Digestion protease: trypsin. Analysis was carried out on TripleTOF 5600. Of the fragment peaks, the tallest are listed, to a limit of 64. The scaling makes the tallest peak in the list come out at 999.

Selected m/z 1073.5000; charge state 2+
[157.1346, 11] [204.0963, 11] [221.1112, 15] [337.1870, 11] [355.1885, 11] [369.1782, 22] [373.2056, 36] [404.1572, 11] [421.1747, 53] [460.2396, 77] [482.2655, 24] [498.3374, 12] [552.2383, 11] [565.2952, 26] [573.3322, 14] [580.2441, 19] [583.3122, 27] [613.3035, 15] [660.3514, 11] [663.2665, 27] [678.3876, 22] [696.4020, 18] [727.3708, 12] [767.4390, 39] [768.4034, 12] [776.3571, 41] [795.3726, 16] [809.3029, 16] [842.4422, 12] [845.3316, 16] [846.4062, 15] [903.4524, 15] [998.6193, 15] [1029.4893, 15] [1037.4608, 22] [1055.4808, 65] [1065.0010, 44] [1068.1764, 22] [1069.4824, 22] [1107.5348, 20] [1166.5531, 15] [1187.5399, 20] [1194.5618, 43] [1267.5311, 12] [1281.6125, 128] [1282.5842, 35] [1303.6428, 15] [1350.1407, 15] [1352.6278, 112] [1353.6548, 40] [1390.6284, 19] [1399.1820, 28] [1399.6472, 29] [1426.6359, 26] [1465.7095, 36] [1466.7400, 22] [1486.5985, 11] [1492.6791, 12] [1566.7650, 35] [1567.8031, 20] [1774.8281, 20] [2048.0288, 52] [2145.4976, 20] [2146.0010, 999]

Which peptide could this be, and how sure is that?
VES[+79.9663]ALTLASSNFGESISPEK (0.99)

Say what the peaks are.
b4-H3PO4 at 369.1782, y3 at 373.2056, y4 at 460.2396, b5-H3PO4 at 482.2655, a5 at 552.2383, y5 at 573.3322, b5 at 580.2441, b6-H3PO4 at 583.3122, y6 at 660.3514, b6-H2O at 663.2665, b7-H3PO4 at 696.4020, b8-H3PO4 at 767.4390, b7-H2O at 776.3571, y8 at 846.4062, prec-NH3(2+) at 1065.0010, y10 at 1107.5348, y11 at 1194.5618, y12 at 1281.6125, b12-H2O at 1282.5842, y13 at 1352.6278, y14 at 1465.7095, y15 at 1566.7650, prec at 2146.0010

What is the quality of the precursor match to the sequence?
The theoretical value, m/z 1073.5012, yields a relative error of -1.1 ppm.

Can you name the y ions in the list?
y3, y4, y5, y6, y8, y10, y11, y12, y13, y14 and y15.